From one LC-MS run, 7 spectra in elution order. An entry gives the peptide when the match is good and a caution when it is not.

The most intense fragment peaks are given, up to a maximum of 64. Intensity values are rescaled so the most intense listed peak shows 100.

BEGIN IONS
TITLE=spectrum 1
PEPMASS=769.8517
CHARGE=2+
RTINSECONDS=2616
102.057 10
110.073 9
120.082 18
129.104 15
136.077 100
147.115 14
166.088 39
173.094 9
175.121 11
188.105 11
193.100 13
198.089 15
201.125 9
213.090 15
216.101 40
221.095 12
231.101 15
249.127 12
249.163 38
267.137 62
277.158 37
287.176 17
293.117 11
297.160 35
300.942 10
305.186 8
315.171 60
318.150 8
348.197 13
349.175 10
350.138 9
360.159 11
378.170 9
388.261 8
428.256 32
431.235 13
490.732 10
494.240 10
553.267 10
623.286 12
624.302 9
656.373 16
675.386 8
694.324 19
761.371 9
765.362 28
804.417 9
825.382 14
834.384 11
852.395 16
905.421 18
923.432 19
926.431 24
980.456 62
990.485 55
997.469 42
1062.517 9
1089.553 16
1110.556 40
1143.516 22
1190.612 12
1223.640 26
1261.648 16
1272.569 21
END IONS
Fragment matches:
102.057  immonium E
110.073  immonium H
120.082  immonium F
136.077  immonium Y
166.088  y1
198.089  int SAG-H2O
216.101  int SAG
249.127  y2-H2O
267.137  y2
350.138  int GYE
378.170  y3-H2O
490.732  b11(2+)
494.240  b5
623.286  b6
694.324  b7
765.362  b8
834.384  b9-H2O
852.395  b9
905.421  b10-H2O
923.432  b10
980.456  b11
1143.516  b12
1272.569  b13
Candidate peptides: {"GALHDEAASAGYETF": "99%"}
Cleavages seen: 10 of 14

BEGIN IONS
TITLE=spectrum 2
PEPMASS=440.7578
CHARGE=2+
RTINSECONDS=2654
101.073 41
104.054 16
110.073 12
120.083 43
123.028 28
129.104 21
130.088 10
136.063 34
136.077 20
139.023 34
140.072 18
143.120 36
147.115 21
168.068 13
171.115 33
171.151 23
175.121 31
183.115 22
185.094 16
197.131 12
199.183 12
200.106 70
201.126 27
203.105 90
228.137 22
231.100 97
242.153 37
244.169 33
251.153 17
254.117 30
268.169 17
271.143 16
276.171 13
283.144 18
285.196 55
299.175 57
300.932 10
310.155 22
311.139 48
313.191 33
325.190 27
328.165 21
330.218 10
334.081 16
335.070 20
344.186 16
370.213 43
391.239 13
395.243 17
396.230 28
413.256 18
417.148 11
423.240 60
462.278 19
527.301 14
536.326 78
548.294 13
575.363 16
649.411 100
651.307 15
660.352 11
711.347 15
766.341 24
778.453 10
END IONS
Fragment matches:
120.083  immonium F
175.121  y1
203.105  a2
231.100  b2
276.171  y2
344.186  b3
423.240  y3
536.326  y4
649.411  y5
778.453  y6
Candidate peptides: {"TEILFTR selected as M+1": "99%"}
Cleavages seen: 6 of 6

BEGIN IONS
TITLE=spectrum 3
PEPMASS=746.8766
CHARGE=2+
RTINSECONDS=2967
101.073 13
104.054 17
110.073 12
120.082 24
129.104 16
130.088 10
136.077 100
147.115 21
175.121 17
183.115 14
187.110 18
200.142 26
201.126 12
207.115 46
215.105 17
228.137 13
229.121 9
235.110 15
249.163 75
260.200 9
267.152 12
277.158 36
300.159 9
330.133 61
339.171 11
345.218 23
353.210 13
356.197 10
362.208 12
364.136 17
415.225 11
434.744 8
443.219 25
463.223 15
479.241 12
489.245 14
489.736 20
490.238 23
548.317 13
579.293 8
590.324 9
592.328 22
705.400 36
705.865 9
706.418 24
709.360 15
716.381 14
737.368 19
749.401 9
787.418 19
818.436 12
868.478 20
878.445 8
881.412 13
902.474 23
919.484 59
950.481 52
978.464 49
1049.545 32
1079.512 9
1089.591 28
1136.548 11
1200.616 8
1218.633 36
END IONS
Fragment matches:
101.073  a1
104.054  immonium M
129.104  y1-H2O
130.088  y1-NH3
147.115  y1
200.142  a2
228.137  b2
260.200  y2
339.171  b3-NH3
356.197  b3
737.368  precursor-H2O(2+)
902.474  y8
1136.548  y10
Candidate peptides: {"QVQSM[Oxidation]GPMEDLLK selected as M+1": "75%", "something unlisted": "25%"}

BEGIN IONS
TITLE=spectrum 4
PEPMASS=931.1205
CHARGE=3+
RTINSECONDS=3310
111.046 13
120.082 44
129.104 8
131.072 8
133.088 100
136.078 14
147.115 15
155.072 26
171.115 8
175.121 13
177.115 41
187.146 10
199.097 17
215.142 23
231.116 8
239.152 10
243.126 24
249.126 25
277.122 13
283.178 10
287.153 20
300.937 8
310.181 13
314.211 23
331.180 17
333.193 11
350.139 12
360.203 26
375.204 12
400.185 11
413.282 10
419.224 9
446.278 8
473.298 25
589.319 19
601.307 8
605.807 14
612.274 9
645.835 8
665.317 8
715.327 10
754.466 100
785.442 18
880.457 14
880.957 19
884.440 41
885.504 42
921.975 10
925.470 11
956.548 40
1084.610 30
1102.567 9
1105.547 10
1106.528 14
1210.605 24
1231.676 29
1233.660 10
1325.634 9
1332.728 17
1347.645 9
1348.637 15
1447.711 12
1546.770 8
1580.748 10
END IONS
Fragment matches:
120.082  immonium F
129.104  y1-H2O
136.078  immonium Y
147.115  y1
287.153  b2-NH3
310.181  y2
589.319  b5
601.307  y4
605.807  y9(2+)
785.442  b7
884.440  y6
1102.567  b10
1210.605  y9
1325.634  y10
1447.711  b13-H2O
1580.748  b14
Candidate peptides: {"FRN[Deamidated]GLPVTTDSEFDPTQPWQYYK selected as M+1": "90%"}
Cleavages seen: 9 of 22

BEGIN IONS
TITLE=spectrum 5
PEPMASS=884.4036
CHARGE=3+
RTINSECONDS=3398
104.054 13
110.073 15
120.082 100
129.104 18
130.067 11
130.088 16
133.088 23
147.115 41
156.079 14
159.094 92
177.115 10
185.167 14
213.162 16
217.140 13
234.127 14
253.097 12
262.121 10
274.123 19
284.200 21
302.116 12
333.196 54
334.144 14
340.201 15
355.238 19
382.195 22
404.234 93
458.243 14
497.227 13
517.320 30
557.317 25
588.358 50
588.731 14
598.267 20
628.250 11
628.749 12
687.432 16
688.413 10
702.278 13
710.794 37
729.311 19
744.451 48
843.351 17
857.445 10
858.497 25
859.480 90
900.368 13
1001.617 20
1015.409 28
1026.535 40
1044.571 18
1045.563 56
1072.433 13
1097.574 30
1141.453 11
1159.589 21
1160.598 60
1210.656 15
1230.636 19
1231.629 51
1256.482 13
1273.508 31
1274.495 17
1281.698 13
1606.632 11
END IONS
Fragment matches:
104.054  immonium M
110.073  immonium H
120.082  immonium F
129.104  y1-H2O
130.088  y1-NH3
147.115  y1
159.094  immonium W
217.140  a2
234.127  int NF-CO
253.097  int HD
262.121  int NF
274.123  int DW-CO
284.200  int VAI
302.116  int DW
333.196  y2
334.144  int FAD
355.238  int VAIA
382.195  b3
404.234  y3
497.227  b4
517.320  y4
588.358  y5
598.267  b5
628.250  b12-H2O(2+)
628.749  b12-NH3(2+)
687.432  y6
702.278  b13-NH3(2+)
710.794  b13(2+)
729.311  b6
744.451  y7
843.351  b7
859.480  y8
1015.409  b9
1045.563  y9
1072.433  b10
1141.453  b11-H2O
1160.598  y10
1231.629  y11
1256.482  b12-NH3
1273.508  b12
1606.632  b15
Candidate peptides: {"MIHDTMNGDGSNFADWN[Deamidated]GVAIAWK": "98%"}
Cleavages seen: 19 of 23

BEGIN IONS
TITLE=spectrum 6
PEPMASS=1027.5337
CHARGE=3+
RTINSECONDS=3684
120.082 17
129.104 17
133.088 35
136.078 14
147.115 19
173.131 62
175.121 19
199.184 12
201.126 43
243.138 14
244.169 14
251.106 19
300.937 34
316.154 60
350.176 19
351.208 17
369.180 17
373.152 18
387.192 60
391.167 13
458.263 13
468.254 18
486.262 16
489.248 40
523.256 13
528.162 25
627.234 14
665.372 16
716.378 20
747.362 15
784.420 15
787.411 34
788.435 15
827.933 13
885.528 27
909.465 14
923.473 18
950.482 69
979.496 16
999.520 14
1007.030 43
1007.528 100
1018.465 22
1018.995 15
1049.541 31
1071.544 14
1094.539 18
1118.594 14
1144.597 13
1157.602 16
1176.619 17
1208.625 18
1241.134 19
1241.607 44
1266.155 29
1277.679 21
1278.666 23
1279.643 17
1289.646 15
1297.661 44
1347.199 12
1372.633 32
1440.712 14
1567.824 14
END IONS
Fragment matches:
136.078  immonium Y
173.131  a2
175.121  y1
201.126  b2
316.154  b3
350.176  y7-NH3(2+)
369.180  b4-H2O
387.192  b4
458.263  a5
468.254  b5-H2O
486.262  b5
489.248  y5
716.378  y7
787.411  y8
950.482  y9
1049.541  y10
1118.594  y21(2+)
1297.661  y24(2+)
1347.199  y25(2+)
Candidate peptides: {"SLDAVNEDAM[Oxidation]ITALKDVDIVYANIGAEGR selected as M+1": "90%"}
Cleavages seen: 11 of 28

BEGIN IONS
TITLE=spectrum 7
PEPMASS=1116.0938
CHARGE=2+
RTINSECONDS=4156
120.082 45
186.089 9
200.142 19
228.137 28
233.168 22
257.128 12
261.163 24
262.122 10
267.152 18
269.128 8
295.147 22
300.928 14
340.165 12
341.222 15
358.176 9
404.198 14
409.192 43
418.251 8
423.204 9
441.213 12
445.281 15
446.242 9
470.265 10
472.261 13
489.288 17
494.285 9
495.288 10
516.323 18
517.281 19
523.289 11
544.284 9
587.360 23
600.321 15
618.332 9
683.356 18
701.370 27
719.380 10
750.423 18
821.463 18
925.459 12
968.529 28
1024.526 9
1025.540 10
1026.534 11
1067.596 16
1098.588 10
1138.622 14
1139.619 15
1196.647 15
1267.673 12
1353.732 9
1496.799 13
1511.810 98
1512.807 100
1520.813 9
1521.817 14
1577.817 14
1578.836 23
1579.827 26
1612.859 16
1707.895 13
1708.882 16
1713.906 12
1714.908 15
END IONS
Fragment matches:
120.082  immonium F
186.089  int GQ
233.168  a2
257.128  int AGQ
261.163  b2
418.251  a5
445.281  y4
446.242  b5
489.288  a6
516.323  y5
517.281  b6
544.284  int PFAEV
587.360  y6
600.321  b7-H2O
618.332  b7
701.370  b8-H2O
719.380  b8
750.423  y7
821.463  y8
968.529  y9
1067.596  y10
1196.647  y11
1267.673  y12
1511.810  y14
1512.807  y14 13C
1612.859  y15
1713.906  y16
1714.908  y16 13C
Candidate peptides: {"FLAGGATTPFAEVFAYAAGQIK selected as M+1": "99%"}
Cleavages seen: 14 of 21

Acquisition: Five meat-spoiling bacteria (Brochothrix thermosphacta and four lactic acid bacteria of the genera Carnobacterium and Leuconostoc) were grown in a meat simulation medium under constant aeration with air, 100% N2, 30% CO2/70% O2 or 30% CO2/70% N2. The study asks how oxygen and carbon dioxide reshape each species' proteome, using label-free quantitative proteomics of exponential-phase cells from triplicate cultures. Protein digestion was performed with trypsin. The fragmentation method was HCD, and the measurements were made on Q Exactive HF-X.